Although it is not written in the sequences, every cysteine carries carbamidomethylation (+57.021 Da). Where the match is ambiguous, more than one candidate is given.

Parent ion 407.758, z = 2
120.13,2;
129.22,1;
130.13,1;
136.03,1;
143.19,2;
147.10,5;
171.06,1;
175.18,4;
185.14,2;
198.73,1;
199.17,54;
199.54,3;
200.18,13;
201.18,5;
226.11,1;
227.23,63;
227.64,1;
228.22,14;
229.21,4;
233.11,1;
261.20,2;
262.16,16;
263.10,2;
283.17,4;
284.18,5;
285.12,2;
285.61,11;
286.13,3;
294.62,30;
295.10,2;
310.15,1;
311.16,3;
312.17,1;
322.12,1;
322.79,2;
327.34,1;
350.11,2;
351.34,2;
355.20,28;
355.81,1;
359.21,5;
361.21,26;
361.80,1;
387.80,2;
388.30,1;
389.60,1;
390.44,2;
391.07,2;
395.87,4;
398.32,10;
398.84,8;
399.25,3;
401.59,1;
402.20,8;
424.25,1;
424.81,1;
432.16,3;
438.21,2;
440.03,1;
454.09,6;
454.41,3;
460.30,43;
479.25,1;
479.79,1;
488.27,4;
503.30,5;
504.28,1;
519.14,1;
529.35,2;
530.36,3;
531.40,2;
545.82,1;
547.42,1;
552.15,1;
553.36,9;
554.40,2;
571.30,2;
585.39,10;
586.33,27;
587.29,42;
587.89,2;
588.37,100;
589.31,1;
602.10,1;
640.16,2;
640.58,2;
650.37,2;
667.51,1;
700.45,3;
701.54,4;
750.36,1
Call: LLQVVSR
How sure: 98%
Next best: none close
PTMs: none | Calculated monoisotopic mass: 813.5072 Da | Bonds covered: 6 of 6 | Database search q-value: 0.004 | Protein's organism: Prymnesium parvum
Matched peaks:
175.18: y1
262.16: y2
361.21: y3
460.30: y4
588.37: y5
294.62: y5(2+)
701.54: y6
227.23: b2
355.20: b3
454.41: b4
553.36: b5
571.30: y5-NH3
285.61: y5-H2O(2+)
199.17: a2
398.84: prec-H2O(2+)
554.40: b5 isotope
589.31: y5 isotope

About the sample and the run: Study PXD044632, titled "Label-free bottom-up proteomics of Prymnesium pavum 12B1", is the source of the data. Species sampled: Prymnesium parvum. Experimental condition: strain: 12B1; material: lyophilized cell pellet; extract: tryptic peptides (urea/SDS lysate). The protein sample was treated with trypsin for digestion. Mass spectrometer: Orbitrap Fusion. Fragmentation method: CID. Low-resolution MS/MS; allow 0.5 m/z on fragment masses.